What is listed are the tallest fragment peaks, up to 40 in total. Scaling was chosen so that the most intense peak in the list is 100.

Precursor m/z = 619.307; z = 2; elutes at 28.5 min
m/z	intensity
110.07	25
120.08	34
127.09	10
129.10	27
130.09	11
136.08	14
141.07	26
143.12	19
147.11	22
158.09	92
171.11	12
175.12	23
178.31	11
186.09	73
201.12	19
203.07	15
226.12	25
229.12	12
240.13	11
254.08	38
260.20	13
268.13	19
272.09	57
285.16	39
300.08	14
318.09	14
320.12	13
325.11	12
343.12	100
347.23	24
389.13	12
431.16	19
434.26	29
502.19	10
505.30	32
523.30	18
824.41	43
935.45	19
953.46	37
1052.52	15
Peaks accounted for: y1 147.11 | y2 260.20 | y3 347.23 | y4 434.26 | y5 505.30 | y8 824.41 | y9 953.46 | y10 1052.52 | b2 186.09 | b3 285.16 | y1-H2O 129.10 | y1-NH3 130.09 | y9-H2O 935.45 | b3-NH3 268.13 | a2 158.09 | internal AV-CO 143.12 | internal AV 171.11 | internal SL 201.12 | internal VE 229.12 | internal GFD 320.12 | immonium F 120.08
Best hit: NAVEGFDASSLK (prob. 0.99)
Modifications: none | Theoretical neutral mass: 1236.5986 Da | Intensity explained: 57% | Cleavages seen: 8 of 11 | Termini: one end was not made by the enzyme | Stretches of unproven order: N1-A2, G5-D7

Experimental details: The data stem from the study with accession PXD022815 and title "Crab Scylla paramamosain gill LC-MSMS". Taxonomy: Scylla paramamosain. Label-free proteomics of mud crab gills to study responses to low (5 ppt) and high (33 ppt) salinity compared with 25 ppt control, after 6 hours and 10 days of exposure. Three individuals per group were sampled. Digestion of the proteins employed trypsin. The measurements used Orbitrap Fusion Lumos as the mass spectrometer and HCD for fragmentation.